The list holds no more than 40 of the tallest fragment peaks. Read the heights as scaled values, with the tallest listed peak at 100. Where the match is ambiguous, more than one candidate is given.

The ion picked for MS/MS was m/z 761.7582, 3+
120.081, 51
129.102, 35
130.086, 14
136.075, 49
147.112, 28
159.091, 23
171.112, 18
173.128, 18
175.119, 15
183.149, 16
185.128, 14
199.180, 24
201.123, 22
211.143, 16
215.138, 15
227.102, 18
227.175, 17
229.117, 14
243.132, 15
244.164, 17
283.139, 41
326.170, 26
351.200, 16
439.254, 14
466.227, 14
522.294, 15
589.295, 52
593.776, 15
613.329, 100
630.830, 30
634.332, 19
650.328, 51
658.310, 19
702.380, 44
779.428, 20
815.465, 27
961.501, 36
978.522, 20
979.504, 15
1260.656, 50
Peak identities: 129.102 -> y1-H2O | 130.086 -> y1-NH3 | 136.075 -> imm(Y) | 147.112 -> y1 | 201.123 -> y2-NH3 | 283.139 -> internal PGQ | 326.170 -> internal PEV | 439.254 -> internal PEVI | 466.227 -> b5-H2O | 589.295 -> y6 | 630.830 -> y12 2+ | 702.380 -> y7 | 779.428 -> b8-H2O | 815.465 -> y8 | 961.501 -> y9-NH3 | 978.522 -> y9 | 1260.656 -> y12
Peptide: VSAPEVITILPGQYLLGENAAK [probable]
Modifications: none | Chemical formula: C104H171N25O32 | Calculated monoisotopic mass: 2282.2522 Da | Precursor error: +0.3 ppm | Bonds covered: 6 of 21 | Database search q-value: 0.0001 | From protein: NirV (VC_A1077, Q9KKM6) | Taxon: Vibrio cholerae

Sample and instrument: Organism: Vibrio cholerae O1 biovar El Tor str. N16961. The sample: material: cell lysate immunoprecipitate; genotype: wild type with SPA-tagged vcdP over-expression plasmid; treatment: anti-FLAG pull-down; medium: LB; time: mid-log phase. Enzymatic digestion was performed using trypsin. Mass spectrometer: Q Exactive Plus. Fragmentation method: HCD.